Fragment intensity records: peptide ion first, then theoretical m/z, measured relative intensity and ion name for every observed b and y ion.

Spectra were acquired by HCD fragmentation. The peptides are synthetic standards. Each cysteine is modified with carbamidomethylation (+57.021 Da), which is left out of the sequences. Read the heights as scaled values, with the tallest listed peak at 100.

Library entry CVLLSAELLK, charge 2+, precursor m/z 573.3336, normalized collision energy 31
573.361 (100) (y5+), 260.106 (49) (b2+),
886.561 (28) (y8+), 660.393 (23) (y6+),
773.477 (21) (y7+), 373.190 (20) (b3+),
147.113 (14) (y1+), 260.197 (7) (y2+),
373.281 (6) (y3+), 502.324 (3) (y4+),
773.386 (2) (b7+), 985.629 (1) (y9+),
387.242 (1) (y7++), 493.318 (1) (y9++)

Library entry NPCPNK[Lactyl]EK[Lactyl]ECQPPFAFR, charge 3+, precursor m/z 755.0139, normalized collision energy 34
734.398 (100) (y6+), 637.346 (24) (y5+),
367.703 (20) (y6++), 175.119 (17) (y1+),
862.457 (11) (y7+), 322.187 (7) (y2+),
319.176 (6) (y5++), 540.293 (5) (y4+),
212.103 (5) (b2+), 1151.530 (5) (y9+),
393.224 (4) (y3+)

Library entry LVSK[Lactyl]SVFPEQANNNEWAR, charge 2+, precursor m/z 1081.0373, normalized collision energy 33
1328.598 (100) (y11+), 1475.666 (41) (y12+),
1661.767 (13) (y14+), 1102.502 (11) (y9+),
1574.735 (10) (y13+), 974.444 (10) (y8+),
432.235 (8) (y3+), 213.160 (8) (b2+),
903.407 (7) (y7+), 175.119 (6) (y1+),
1231.545 (6) (y10+), 789.364 (4) (y6+),
300.192 (4) (b3+), 587.340 (4) (b5+),
246.156 (4) (y2+), 675.321 (3) (y5+),
664.803 (3) (y11++), 500.308 (3) (b4+),
561.278 (2) (y4+), 738.337 (1) (y12++),
686.408 (1) (b6+), 833.477 (1) (b7+),
530.290 (1) (b9++), 1948.915 (1) (y16+),
1861.883 (1) (y15+)

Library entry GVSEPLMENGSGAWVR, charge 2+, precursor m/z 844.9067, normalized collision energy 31
1316.642 (100) (y12+), 975.464 (55) (y9+),
1106.505 (54) (y10+), 846.422 (51) (y8+),
175.119 (50) (y1+), 157.097 (47) (b2+),
244.129 (41) (b3+), 658.824 (40) (y12++),
732.379 (29) (y7+), 373.172 (27) (b4+),
675.357 (16) (y6+), 460.267 (12) (y3+),
1219.589 (11) (y11+), 470.225 (11) (b5+),
588.325 (9) (y5+), 274.187 (8) (y2+),
723.346 (8) (y13++), 1532.716 (6) (y14+),
957.435 (6) (b9+), 843.392 (5) (b8+),
583.309 (3) (b6+), 610.298 (3) (y11++),
1445.684 (2) (y13+), 1014.456 (1) (b10+),
1101.488 (1) (b11+), 1229.547 (1) (b13+)

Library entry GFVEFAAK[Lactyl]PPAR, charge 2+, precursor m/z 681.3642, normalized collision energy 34
440.262 (100) (y4+), 929.520 (71) (y8+),
782.452 (70) (y7+), 711.415 (64) (y6+),
1058.563 (46) (y9+), 205.097 (37) (b2+),
640.378 (33) (y5+), 304.166 (18) (b3+),
175.119 (9) (y1+), 433.208 (7) (b4+),
1157.631 (4) (y10+), 343.209 (4) (y3+),
651.314 (3) (b6+), 722.351 (2) (b7+),
580.277 (2) (b5+), 391.730 (1) (y7++),
922.467 (1) (b8+), 246.156 (1) (y2+),
356.211 (1) (y6++)

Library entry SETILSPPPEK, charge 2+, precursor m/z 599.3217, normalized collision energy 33
567.314 (100) (y5+), 654.346 (44) (y6+),
470.261 (42) (y4+), 767.430 (36) (y7+),
318.130 (32) (b3+), 217.082 (32) (b2+),
147.113 (26) (y1+), 373.208 (25) (y3+),
981.562 (15) (y9+), 880.514 (11) (y8+),
825.435 (7) (b8+), 431.214 (6) (b4+),
284.160 (4) (y5++)

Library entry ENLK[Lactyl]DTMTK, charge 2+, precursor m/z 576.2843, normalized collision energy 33
595.276 (100) (y5+), 795.392 (93) (y6+),
147.113 (92) (y1+), 480.249 (58) (y4+),
248.160 (47) (y2+), 244.093 (39) (b2+),
908.476 (35) (y7+), 379.201 (19) (y3+),
454.742 (16) (y7++), 398.199 (5) (y6++),
357.177 (4) (b3+), 1022.519 (4) (y8+)

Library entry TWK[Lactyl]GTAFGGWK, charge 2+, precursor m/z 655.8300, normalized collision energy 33
823.410 (100) (y8+), 1023.526 (94) (y9+),
288.134 (29) (b2+), 447.235 (29) (y4+),
594.303 (20) (y5+), 665.341 (17) (y6+),
766.388 (14) (y7+), 147.113 (12) (y1+),
390.214 (11) (y3+), 488.250 (10) (b3+),
333.192 (8) (y2+), 512.267 (6) (y9++),
605.306 (3) (y10++), 1209.605 (1) (y10+),
545.272 (1) (b4+)

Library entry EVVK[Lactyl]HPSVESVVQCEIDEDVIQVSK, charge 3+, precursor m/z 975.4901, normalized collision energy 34
1032.521 (100) (y9+), 234.145 (80) (y2+),
1362.726 (77) (b12+), 1263.658 (74) (b11+),
461.272 (71) (y4+), 665.362 (65) (b5+),
1164.589 (54) (b10+), 1145.605 (48) (y10+),
333.213 (48) (y3+), 574.356 (47) (y5+),
1274.647 (43) (y11+), 147.113 (30) (y1+),
917.494 (29) (y8+), 788.451 (26) (y7+),
229.118 (25) (b2+), 1077.557 (24) (b9+),
946.975 (24) (b16++), 1490.785 (24) (b13+),
948.515 (22) (b8+), 582.798 (19) (b10++),
673.424 (17) (y6+), 528.303 (15) (b4+),
849.446 (13) (b7+), 632.333 (12) (b11++),
328.187 (11) (b3+), 539.282 (8) (b9++),
1004.488 (5) (b17++), 681.867 (4) (b12++),
474.761 (4) (b8++), 425.227 (3) (b7++)

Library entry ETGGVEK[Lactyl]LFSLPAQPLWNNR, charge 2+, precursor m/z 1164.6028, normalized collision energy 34
1095.569 (100) (y9+), 799.421 (38) (y6+),
1442.754 (31) (y12+), 1295.686 (30) (y11+),
1555.838 (16) (y13+), 1208.653 (14) (y10+),
403.205 (9) (y3+), 589.284 (8) (y4+),
175.119 (6) (y1+), 444.209 (6) (b5+),
773.368 (5) (b7+), 927.480 (5) (y7+),
998.517 (5) (y8+), 886.452 (4) (b8+),
1755.954 (4) (y14+), 289.162 (3) (y2+),
573.251 (3) (b6+), 345.140 (3) (b4+),
1884.997 (2) (y15+), 702.368 (1) (y5+),
1033.520 (1) (b9+), 231.098 (1) (b2+),
1120.552 (1) (b10+), 1077.547 (1) (b19++),
1233.636 (1) (b11+), 870.464 (1) (b16++)

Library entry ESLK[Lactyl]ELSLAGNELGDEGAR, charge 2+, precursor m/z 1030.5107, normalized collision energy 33
1088.497 (100) (y11+), 1017.460 (92) (y10+),
1288.613 (84) (y13+), 432.220 (48) (y4+),
1201.581 (40) (y12+), 1401.697 (39) (y14+),
330.166 (36) (b3+), 1530.740 (32) (y15+),
604.269 (23) (y6+), 303.178 (21) (y3+),
175.119 (20) (y1+), 530.282 (18) (b4+),
717.353 (17) (y7+), 960.438 (15) (y9+),
659.325 (11) (b5+), 846.395 (10) (y8+),
217.082 (7) (b2+), 547.247 (6) (y5+),
1730.856 (4) (y16+), 246.156 (4) (y2+),
772.409 (4) (b6+)

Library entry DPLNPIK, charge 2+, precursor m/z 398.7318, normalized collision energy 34
357.250 (100) (y3+), 147.113 (52) (y1+),
471.293 (46) (y4+), 584.377 (44) (y5+),
213.087 (28) (b2+), 341.218 (22) (y6++),
260.197 (15) (y2+), 440.214 (13) (b4+),
326.171 (11) (b3+), 681.429 (6) (y6+),
537.267 (3) (b5+)